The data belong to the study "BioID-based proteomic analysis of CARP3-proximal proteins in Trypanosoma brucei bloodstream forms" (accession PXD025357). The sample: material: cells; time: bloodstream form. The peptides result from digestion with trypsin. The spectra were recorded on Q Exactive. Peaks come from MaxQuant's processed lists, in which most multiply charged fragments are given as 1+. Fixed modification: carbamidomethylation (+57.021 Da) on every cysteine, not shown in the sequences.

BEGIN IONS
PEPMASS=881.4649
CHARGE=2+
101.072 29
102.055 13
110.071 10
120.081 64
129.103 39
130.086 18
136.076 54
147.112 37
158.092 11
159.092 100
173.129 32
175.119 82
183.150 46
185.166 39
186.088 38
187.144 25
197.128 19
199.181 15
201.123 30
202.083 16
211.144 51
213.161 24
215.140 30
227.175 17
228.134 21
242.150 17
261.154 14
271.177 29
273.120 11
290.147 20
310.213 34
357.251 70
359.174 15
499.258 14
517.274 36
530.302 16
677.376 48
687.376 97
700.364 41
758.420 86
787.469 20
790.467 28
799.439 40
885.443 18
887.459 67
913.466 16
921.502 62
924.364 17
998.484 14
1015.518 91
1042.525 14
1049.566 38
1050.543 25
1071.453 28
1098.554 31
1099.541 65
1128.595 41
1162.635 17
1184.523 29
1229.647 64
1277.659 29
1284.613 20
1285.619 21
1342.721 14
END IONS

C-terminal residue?
R (arginine).

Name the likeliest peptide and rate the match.
VLSNADLQMIFNLQR
Reliability: highly likely, 90%

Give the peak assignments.
175.12 y1
530.30 y4
677.38 y5
790.47 y6
921.50 y7
1049.57 y8
1162.64 y9
1277.66 y10
213.16 b2
158.09 y1-17
185.17 a2
273.12 internal-SNA
101.07 imm(Q)
120.08 imm(F)

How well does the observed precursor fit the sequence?
Error in ppm: -5.2 (calculated m/z 881.4694).

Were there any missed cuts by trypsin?
No.

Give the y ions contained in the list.
y1, y4, y5, y6, y7, y8, y9 and y10.